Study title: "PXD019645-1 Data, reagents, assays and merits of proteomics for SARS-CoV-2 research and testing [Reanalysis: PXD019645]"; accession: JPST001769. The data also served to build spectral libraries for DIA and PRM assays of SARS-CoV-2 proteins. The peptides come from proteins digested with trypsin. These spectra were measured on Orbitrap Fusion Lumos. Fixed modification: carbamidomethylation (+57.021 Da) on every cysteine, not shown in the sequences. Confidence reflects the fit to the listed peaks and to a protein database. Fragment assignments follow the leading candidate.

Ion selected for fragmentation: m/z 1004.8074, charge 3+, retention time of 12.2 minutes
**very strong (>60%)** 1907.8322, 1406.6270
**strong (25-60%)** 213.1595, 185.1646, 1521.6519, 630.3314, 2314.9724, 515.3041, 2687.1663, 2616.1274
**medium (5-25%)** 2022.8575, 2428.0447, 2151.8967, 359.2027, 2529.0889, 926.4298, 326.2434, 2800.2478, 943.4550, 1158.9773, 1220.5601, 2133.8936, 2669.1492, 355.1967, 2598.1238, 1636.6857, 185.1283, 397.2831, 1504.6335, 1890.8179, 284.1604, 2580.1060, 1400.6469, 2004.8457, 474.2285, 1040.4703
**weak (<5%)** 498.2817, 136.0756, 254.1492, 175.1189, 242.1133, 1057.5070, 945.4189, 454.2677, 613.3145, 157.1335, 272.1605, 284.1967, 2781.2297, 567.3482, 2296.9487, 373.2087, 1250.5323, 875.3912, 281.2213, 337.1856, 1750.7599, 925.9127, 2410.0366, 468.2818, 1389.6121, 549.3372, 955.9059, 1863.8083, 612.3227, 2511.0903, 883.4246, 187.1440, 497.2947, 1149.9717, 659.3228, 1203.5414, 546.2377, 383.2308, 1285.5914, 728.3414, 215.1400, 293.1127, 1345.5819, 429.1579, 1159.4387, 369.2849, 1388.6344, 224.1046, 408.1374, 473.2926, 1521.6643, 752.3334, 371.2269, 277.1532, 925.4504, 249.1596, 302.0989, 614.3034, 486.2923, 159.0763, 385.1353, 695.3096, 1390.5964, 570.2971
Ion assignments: 175.1189: y1+ +R, 359.2027: y3+ +PS, 515.3041: y4+ +R, 630.3314: y5+ +D, 943.4550: y8+ +PTD, 1057.5070: y9+ +N, 1220.5601: y10+ +Y, 1406.6270: y12+ +GE, 1521.6519: y13+ +D, 1636.6857: y14+ +D, 875.3912: y15++ +L, 925.9127: y16++ +T, 1907.8322: y17+ +G, 2022.8575: y18+ +D, 2151.8967: y19+ +E, 2314.9724: y20+ +Y, 2428.0447: y21+ +L, 2529.0889: y22+ +T, 2616.1274: y23+ +S, 2687.1663: y24+ +A, 2800.2478: y25+ +I, 213.1595: b2+ +LV, 326.2434: b3+ +I, 397.2831: b4+ +A, 497.2947: y4-H2O+, 498.2817: y4-NH3+, 612.3227: y5-H2O+, 925.4504: y8-H2O+, 926.4298: y8-NH3+, 1040.4703: y9-NH3+, 1203.5414: y10-NH3+, 1389.6121: y12-NH3+, 695.3096: y12-NH3++, 1504.6335: y13-NH3+, 752.3334: y13-H2O++, 1890.8179: y17-NH3+, 945.4189: y17-H2O++, 2004.8457: y18-H2O+, 2133.8936: y19-H2O+, 2296.9487: y20-H2O+, 2410.0366: y21-H2O+, 2511.0903: y22-H2O+, 2598.1238: y23-H2O+, 2669.1492: y24-H2O+, 567.3482: b6-H2O+, 185.1646: a2+, 369.2849: a4+, 157.1335: int IA-CO, 159.0763: int AS, 185.1283: int IA, 187.1440: int TL-CO, 215.1400: int TL, 249.1596: int LY-CO, 254.1492: int IAS-H2O, 272.1605: int IAS, 277.1532: int LY, 284.1967: int VIA, 293.1127: int YE, 302.0989: int EDG, 371.2269: int VIAS, 373.2087: int IAST, 408.1374: int YED, 429.1579: int PTDD, 136.0756: Imm-Y
Peptide call: LVIASTLYEDGTLDDGEYNPTDDRPSR
Estimated confidence: 99%
Modifications: none
Formula: C128H198N34O50
Backbone bonds with an ion: 21 of 26
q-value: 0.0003